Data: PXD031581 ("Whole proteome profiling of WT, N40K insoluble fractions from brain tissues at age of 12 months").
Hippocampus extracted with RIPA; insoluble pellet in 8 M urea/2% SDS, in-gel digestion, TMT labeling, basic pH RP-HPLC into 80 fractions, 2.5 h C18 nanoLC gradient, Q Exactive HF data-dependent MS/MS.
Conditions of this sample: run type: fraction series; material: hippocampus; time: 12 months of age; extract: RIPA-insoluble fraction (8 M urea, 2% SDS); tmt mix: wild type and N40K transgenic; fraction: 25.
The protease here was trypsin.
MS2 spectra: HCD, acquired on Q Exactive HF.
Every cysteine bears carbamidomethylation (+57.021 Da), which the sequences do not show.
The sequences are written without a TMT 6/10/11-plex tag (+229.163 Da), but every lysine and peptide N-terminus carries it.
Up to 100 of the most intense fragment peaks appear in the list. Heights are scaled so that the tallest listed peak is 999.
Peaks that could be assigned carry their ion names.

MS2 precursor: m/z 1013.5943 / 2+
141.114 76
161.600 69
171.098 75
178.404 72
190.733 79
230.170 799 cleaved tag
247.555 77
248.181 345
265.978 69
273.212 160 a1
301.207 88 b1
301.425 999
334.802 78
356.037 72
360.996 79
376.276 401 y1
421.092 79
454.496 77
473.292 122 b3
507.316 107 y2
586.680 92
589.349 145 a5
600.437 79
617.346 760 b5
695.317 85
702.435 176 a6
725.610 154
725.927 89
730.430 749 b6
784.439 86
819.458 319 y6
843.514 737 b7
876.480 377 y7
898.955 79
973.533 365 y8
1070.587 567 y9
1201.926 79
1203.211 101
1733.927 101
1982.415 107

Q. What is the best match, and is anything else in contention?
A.
1) ATAGSLILPPGPGGTMK - almost certain